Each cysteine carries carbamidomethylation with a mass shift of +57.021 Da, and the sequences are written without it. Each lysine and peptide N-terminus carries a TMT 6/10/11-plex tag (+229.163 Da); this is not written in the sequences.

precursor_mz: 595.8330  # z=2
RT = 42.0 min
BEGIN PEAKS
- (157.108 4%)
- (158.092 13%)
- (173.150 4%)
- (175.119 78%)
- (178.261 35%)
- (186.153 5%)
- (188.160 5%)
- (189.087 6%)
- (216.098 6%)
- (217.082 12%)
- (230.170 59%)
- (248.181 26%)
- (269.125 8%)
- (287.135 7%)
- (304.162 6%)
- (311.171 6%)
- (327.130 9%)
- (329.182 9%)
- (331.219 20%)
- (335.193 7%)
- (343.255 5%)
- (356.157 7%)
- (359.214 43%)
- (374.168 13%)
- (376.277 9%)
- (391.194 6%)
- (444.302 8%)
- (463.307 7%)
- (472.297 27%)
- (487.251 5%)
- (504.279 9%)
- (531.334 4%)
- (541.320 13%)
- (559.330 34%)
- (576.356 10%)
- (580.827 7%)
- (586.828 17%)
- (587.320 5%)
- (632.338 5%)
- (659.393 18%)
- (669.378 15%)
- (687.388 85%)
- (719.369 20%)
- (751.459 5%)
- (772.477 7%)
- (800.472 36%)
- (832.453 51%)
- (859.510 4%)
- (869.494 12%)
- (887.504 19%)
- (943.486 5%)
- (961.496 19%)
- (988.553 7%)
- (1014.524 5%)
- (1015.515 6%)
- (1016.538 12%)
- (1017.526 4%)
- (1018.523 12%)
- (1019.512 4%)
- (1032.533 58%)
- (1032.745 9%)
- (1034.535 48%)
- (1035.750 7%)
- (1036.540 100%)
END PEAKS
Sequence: ELSQLSER
Match confidence: 0.99
Molecular formula: C47[13C]4H88N13[15N]O18
Calculated mass: 1189.6506 Da
Error: +0.7 ppm
Cleavages seen: 7 of 7
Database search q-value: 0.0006
Ions assigned: y1 (175.119); y2 (304.162); y3 (391.194); y4 (504.279); y5 (632.338); y6 (719.369); y7 (832.453); b1 (359.214); b2 (472.297); b3 (559.330); b4 (687.388); b5 (800.472); b6 (887.504); b7 (1016.538); y1-H2O (157.108); y1-NH3 (158.092); y2-NH3 (287.135); y3-NH3 (374.168); y4-NH3 (487.251); b3-H2O (541.320); b4-H2O (669.378); b6-H2O (869.494); a1 (331.219); a2 (444.302); a3 (531.334); a4 (659.393); a5 (772.477); a6 (859.510); a7 (988.553); parent-H2O^2 (586.828); parent-NH3^2 (587.320); int(SE-CO) (189.087); int(SQ) (216.098); int(SE) (217.082); int(LSQ-H2O) (311.171); int(LSQ) (329.182); whole tag (230.170)

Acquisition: The sample analysed here came from Cricetulus griseus. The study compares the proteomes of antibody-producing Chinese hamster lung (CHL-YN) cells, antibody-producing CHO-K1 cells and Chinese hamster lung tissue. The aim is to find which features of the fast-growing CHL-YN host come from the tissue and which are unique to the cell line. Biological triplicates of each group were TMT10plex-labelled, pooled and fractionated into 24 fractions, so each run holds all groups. Experimental condition: tmt channels: CHO-K1-IgG cells, CHL-YN-IgG cells, lung tissue (triplicates); fraction: 23. For digestion, trypsin was used. Fragment spectra were generated by HCD and measured on Orbitrap Fusion Lumos.